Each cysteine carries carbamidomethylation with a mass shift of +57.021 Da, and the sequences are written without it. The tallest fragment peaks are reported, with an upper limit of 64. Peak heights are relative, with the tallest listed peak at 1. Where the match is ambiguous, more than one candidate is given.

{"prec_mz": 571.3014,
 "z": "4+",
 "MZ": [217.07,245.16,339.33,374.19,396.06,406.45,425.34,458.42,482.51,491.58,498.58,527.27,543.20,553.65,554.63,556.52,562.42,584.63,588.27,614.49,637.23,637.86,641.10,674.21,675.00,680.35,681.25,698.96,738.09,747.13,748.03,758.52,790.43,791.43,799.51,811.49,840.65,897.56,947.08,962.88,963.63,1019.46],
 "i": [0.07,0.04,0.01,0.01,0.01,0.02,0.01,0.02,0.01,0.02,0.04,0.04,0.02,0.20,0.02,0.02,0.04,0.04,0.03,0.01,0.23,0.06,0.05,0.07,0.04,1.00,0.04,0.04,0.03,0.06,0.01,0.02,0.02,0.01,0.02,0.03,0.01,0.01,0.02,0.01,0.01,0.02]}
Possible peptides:
* [Delta:H(2)C(2)]-AFEFRLPDIGEGIHEGEIVK (85%)
PTMs: an acetaldehyde adduct on the N-terminus | Calculated monoisotopic mass: 2281.1743 Da | Precursor error: +1.0 ppm | Share of listed intensity explained: 25% | Backbone bonds with an ion: 7 of 19 | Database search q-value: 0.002 | Residues whose order the peaks leave open: A1-F2, R5-L6, P7-D8, G10-I13, H14-K20
Peak assignments: y17^3+ at 637.23; a2 at 217.07; y14^2+ at 747.13; y12^2+ at 641.10; y5-H2O at 527.27; b2 at 245.16; y11^2+ at 584.63; y14-H2O^2+ at 738.09; y16^3+ at 588.27; y7 at 811.49; y7^2+ at 406.45

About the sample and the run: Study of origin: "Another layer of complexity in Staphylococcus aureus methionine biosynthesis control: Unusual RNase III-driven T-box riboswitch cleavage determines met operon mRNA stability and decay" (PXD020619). The biological source of the sample is Staphylococcus aureus subsp. aureus str. Newman. Sample details: strain: Newman; material: cells; medium: chemically defined medium without methionine; treatment: methionine addition after methionine deprivation; dose: 10 mM methionine. enzyme=trypsin. The fragment scans are low resolution (about ±0.5 m/z).